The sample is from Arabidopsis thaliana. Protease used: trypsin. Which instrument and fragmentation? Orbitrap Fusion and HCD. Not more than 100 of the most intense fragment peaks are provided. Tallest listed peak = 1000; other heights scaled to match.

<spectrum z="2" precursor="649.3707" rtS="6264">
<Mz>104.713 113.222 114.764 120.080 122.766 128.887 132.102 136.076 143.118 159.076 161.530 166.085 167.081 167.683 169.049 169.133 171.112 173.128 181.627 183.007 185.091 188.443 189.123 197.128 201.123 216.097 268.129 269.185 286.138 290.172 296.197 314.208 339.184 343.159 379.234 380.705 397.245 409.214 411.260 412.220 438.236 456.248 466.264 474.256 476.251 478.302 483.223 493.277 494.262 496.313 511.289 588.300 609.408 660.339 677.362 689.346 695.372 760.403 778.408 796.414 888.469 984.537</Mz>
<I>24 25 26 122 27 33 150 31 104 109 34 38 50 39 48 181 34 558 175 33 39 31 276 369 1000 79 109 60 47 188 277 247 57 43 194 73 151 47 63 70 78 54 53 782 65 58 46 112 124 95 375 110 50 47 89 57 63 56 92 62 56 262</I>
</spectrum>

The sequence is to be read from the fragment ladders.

The uncharged mass of the precursor at m/z 649.3707 (2+) is 1296.727 Da.

y ladder as read from the C-terminus, with water plus a proton (19.018) as the base:
y1 132.102: +113.084 = L/I
y2 189.123: +57.021 = G
y3 290.172: +101.049 = T
y5 474.256: +184.084 = a mass that would fit P + S
y6 588.300: +114.044 = N
y7 689.346: +101.046 = T
y? 984.537: +295.191 = a stretch that the mass alone does not identify
Intact peptide (MH+) less the final y ion: 313.20 = a stretch that the mass alone does not identify

b ladder (N-terminus first), start = proton (1.007):
b2 201.123: +200.116 = a mass that would fit L/I + S, or T + V
b3 314.208: +113.085 = L/I
b4 411.260: +97.052 = P

Given the precursor mass, the b ion at 411.260 and the y ion at 689.346 break bonds that are 198.14 apart: a gap consistent with V + V

What the steps support is [200.116 Da]LP[198.14 Da]TN[184.084 Da]TGL; they leave the rest open. Any L could be I.

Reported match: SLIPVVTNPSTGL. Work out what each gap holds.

- SL: calculated 200.116, observed 200.116
- VV: calculated 198.137, observed 198.14
- PS: calculated 184.085, observed 184.084
Whole peptide: calculated 1296.729 Da, measured 1296.727.

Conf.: 99%
Peaks accounted for: b2 (201.123), y5 (474.256), a2 (173.128), int PVVTN (511.289), int PV (197.128), b3-H2O (296.197), y2 (189.123), y10 (984.537), b3 (314.208), y3 (290.172), int PV-CO (169.133), int PVVT (397.245), y1 (132.102), y6 (588.300), int PST-H2O (268.129), int TG (159.076), int TN (216.097), int VTNP (412.220), b4 (411.260), y7 (689.346), y5-H2O (456.248), int PS-H2O (167.081), int PST (286.138), int PSTG (343.159), int PS (185.091), y2-H2O (171.112)